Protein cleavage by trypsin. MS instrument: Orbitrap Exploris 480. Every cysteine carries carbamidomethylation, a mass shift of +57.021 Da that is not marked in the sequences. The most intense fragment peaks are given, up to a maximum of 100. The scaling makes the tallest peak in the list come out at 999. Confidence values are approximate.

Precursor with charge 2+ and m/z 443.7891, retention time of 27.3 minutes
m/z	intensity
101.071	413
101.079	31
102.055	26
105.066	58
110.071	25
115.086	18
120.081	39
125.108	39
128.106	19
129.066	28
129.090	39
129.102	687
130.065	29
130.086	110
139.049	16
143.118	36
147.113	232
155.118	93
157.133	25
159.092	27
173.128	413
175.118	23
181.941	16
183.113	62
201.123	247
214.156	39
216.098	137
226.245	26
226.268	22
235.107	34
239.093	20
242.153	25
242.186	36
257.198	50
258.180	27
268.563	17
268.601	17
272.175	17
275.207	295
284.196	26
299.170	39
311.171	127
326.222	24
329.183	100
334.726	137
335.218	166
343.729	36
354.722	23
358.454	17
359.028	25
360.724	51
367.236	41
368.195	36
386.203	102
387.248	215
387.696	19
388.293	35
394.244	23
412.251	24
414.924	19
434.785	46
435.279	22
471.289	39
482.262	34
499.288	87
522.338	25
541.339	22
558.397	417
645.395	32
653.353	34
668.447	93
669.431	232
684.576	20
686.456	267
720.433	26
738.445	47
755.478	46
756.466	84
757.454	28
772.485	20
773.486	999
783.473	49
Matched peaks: 147.113 (y1 +K), 275.207 (y2 +K), 388.293 (y3 +I), 558.397 (y5 +LG), 686.456 (y6 +Q), 343.729 (y6++), 773.486 (y7 +S), 387.248 (y7++), 201.123 (b2 +LS), 329.183 (b3 +Q), 499.288 (b5 +LG), 129.102 (y1-H2O), 130.086 (y1-NH3), 257.198 (y2-H2O), 258.180 (y2-NH3), 669.431 (y6-NH3), 335.218 (y6-NH3++), 755.478 (y7-H2O), 756.466 (y7-NH3), 183.113 (b2-H2O), 311.171 (b3-H2O), 482.262 (b5-NH3), 173.128 (a2), 471.289 (a5), 434.785 (precursor-H2O++), 435.279 (precursor-NH3++), 216.098 (int SQ), 242.186 (int IK), 284.196 (int LGI), 299.170 (int QLG), 386.203 (int SQLG), 101.071 (immonium Q)
Possible sequences:
1. LSQLGIKK, probability 0.98
Mods: none | Precursor mass error: -1.2 ppm | Share of listed intensity explained: 78% | Cleavages seen: 6 of 7 | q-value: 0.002 | Stretches of unproven order: L4-G5